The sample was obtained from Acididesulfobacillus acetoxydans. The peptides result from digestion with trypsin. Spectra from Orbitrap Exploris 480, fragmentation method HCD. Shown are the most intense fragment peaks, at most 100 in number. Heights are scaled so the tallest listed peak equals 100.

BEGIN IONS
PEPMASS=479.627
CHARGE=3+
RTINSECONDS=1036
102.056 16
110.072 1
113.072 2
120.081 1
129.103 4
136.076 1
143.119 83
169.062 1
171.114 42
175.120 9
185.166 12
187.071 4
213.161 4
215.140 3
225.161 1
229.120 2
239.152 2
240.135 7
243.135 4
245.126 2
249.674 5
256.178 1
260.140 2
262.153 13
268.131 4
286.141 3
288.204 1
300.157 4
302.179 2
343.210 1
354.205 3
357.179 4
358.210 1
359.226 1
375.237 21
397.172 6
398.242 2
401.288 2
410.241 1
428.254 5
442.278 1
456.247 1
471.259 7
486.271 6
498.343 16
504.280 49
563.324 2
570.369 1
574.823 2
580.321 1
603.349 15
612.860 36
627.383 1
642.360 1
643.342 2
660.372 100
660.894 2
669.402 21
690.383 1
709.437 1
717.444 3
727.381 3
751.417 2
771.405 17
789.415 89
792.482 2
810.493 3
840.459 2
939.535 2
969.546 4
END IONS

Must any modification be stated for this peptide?
No, there is none to report.

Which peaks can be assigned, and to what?
ion	m/z
y1 +R	175.120
y2 +I	288.204
y3 +L	401.288
y4 +P	498.343
y4 2+	249.674
y5 +E	627.383
y9	969.546
y10 2+ +R	563.324
y11 2+ +V	612.860
y12 2+ +L	669.402
b2 +VL	213.161
b7	709.437
b8 +T	810.493
b9 +E	939.535
y12-NH3 2+	660.894
b8-H2O	792.482
a2	185.166
immonium E	102.056

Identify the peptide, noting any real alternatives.
VLVRPSGTEPLIR (prob. 99%)
Probably co-isolated: GLEGVELSR (2+), giving b2 171.114, y2 262.153, b3 300.157, b4 357.179, y3 375.237, b5 456.247, y4 504.280, y5 603.349, y6 660.372, y7 789.415